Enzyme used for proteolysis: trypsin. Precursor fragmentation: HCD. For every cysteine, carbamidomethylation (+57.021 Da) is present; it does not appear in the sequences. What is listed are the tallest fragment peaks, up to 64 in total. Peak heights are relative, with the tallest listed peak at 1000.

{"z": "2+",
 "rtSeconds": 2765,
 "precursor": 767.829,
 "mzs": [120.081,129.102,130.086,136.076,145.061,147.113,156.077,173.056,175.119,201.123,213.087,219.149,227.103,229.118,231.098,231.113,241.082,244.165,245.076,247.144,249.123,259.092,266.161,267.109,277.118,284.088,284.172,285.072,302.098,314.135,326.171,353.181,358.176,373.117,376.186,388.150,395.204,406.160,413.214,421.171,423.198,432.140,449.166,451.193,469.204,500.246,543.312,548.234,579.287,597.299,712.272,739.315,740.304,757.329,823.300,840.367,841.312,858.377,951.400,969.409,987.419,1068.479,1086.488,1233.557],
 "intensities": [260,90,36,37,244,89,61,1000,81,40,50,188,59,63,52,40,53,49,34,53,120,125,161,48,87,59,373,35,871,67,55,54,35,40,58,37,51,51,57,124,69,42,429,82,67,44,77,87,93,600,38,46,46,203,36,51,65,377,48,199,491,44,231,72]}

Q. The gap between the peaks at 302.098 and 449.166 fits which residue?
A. The distance between the peaks is 147.068, which fits the residue mass of phenylalanine (F), 147.068.

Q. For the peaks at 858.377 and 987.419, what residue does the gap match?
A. For a gap of 129.042, the match is glutamate (E), with residue mass 129.043.

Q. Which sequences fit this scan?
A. {"(carb)-EEFVETCPSEHK": 0.99}

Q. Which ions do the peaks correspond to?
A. imm. F (120.081); y1-H2O (129.102); y1-NH3 (130.086); a1 (145.061); y1 (147.113); b1 (173.056); internal VE-CO (201.123); internal ET-H2O (213.087); internal FV-CO (219.149); internal VE (229.118); internal ET (231.098); internal FV (247.144); internal EF-CO (249.123); y2-H2O (266.161); internal EH (267.109); internal EF (277.118); b2-H2O (284.088); y2 (284.172); b2 (302.098); internal PSE (314.135); internal EFV-H2O (358.176); internal EFV (376.186); y3-H2O (395.204); y3 (413.214); a3 (421.171); b3 (449.166); internal PSEH (451.193); y4 (500.246); b4 (548.234); y5-H2O (579.287); y5 (597.299); y6-H2O (739.315); y6-NH3 (740.304); y6 (757.329); y7-H2O (840.367); y7 (858.377); y8-H2O (969.409); y8 (987.419); y9-H2O (1068.479); y9 (1086.488); y10 (1233.557)

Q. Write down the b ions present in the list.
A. b1, b2, b3 and b4.

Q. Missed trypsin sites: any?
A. No site was missed.

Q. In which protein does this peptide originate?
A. Microtubule-associated protein 2 (MAP2, P11137), residues 1267 to 1278.